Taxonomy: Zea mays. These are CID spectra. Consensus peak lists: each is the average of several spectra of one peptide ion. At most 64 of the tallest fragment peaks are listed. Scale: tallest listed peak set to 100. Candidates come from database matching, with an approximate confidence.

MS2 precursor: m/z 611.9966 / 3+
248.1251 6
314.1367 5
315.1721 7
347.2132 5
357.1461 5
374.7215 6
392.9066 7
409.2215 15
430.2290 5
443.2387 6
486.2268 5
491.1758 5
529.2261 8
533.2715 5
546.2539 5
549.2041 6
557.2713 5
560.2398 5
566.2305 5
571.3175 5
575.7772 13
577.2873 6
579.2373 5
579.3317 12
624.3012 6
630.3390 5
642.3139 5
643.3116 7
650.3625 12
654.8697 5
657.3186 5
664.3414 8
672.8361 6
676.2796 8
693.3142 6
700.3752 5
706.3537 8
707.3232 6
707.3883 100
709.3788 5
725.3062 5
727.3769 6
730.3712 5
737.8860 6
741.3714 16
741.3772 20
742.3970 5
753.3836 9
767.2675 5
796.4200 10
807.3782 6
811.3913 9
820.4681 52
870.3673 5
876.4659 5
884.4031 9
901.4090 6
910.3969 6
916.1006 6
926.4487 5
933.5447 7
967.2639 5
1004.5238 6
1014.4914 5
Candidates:
* NQAQSLVC(+57.02)LLGAAVPHR, probability 0.99
Mods: carbamidomethylation on C8
Formula: C78H132N26O23S
Calculated mass: 1832.9679 Da
Share of listed intensity explained: 46%
Bond coverage: 11 of 16
Peak labels: 314.1367 b3 | 409.2215 y3 | 529.2261 b5 | 579.3317 y5 | 624.3012 b6-18 | 642.3139 b6 | 650.3625 y6 | 707.3883 y7 | 741.3772 b7 | 796.4200 y15(2+) | 820.4681 y8 | 901.4090 b8 | 933.5447 y9 | 1014.4914 b9